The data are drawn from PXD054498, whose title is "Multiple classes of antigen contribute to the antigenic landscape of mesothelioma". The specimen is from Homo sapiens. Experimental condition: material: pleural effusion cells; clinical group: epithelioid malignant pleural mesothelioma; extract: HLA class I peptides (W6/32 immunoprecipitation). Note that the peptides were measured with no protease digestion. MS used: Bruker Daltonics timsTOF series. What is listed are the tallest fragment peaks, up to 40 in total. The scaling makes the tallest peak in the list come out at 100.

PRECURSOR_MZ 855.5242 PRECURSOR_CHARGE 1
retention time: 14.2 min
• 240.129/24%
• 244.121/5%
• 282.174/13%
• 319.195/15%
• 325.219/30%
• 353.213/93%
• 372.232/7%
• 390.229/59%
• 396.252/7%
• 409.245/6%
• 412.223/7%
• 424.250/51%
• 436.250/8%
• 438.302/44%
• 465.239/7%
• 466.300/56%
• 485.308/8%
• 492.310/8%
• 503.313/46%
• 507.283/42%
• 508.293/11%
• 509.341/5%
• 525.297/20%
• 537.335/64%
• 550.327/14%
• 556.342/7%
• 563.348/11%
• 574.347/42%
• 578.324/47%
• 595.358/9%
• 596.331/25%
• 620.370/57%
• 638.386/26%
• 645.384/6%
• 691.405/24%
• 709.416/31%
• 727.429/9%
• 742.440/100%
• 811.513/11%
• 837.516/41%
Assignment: IPAAIATAK, confident, 99%
Elemental formula: C39H70N10O11; Calculated monoisotopic mass: 854.5226 Da; Share of listed intensity explained: 79%; Bond coverage: 8 of 8; Protein's organism: Homo sapiens; Measured neutral mass: 854.517 Da
Labelled peaks:
240.129,int PAA
282.174,b3
319.195,y3
325.219,a4
353.213,b4
390.229,y4
424.250,int PAAIA
438.302,a5
466.300,b5
485.308,y5-H2O
503.313,y5
509.341,a6
525.297,int PAAIAT
537.335,b6
556.342,y6-H2O
574.347,y6
620.370,b7-H2O
638.386,b7
645.384,y7
691.405,b8-H2O
709.416,b8
742.440,y8
837.516,precursor-H2O